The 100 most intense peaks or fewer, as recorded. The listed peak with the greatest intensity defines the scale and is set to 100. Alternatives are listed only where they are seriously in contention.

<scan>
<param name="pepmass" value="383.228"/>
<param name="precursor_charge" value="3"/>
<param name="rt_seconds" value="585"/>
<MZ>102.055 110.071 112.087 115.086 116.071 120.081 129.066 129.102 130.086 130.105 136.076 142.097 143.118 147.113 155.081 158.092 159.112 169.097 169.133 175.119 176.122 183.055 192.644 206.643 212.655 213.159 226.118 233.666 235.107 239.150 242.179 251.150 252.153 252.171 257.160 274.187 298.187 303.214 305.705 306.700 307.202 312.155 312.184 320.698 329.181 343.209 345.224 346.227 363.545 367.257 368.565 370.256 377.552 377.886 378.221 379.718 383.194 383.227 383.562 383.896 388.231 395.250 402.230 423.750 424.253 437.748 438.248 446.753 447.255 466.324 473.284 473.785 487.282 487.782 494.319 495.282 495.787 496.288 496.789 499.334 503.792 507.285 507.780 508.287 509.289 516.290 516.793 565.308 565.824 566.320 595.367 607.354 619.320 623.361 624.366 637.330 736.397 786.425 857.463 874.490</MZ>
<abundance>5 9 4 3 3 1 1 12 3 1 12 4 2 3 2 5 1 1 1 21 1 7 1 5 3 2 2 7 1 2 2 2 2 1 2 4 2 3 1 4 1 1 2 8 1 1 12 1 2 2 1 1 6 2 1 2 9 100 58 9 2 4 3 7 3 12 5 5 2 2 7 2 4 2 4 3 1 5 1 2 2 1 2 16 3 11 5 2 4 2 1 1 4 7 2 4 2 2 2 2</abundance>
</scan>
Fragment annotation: 102.055 (imm. E), 112.087 (imm. R-NH3), 120.081 (b2-NH3++), 136.076 (imm. Y), 158.092 (y1-NH3), 175.119 (y1), 176.122 (y1 iso1), 206.643 (b3++), 235.107 (int. YA), 239.150 (b2-NH3), 257.160 (y2-NH3), 274.187 (y2), 312.184 (b5-NH3++), 320.698 (b5++), 345.224 (y3), 346.227 (y3 iso1), 377.552 (prec-NH3+++), 377.886 (prec-NH3+++ iso1), 378.221 (prec-NH3+++ iso2), 383.227 (prec+++), 383.562 (prec+++ iso1), 383.896 (prec+++ iso2), 395.250 (b3-NH3), 402.230 (b6++), 437.748 (b7++), 438.248 (b7++ iso1), 446.753 (y7++), 447.255 (y7++ iso1), 487.282 (b8++), 487.782 (b8++ iso1), 494.319 (b4-NH3), 508.287 (y4), 509.289 (y4 iso1), 516.290 (y8-NH3++), 516.793 (y8-NH3++ iso1), 619.320 (y5-H2O), 623.361 (b5-NH3), 624.366 (b5-NH3 iso1), 637.330 (y5), 736.397 (y6), 786.425 (b6-NH3), 857.463 (b7-NH3), 874.490 (b7)
Call: VRRVEYAVR
Confidence: high, 99%
Could also be: none close
Modifications: none
Calculated monoisotopic mass: 1146.6622 Da
Intensity explained: 70%
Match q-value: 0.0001
Source protein: Alanine aminotransferase 1 (GPT, P24298)
Residues: 30-38

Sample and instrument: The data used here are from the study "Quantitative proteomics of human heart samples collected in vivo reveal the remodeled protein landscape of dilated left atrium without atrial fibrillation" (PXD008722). Sampled organism(s): Homo sapiens. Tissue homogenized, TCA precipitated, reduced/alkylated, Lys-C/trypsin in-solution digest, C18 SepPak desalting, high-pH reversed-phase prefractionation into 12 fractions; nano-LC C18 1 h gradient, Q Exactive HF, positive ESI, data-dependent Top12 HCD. Protein digestion was performed with trypsin. The spectra were recorded with HCD fragmentation.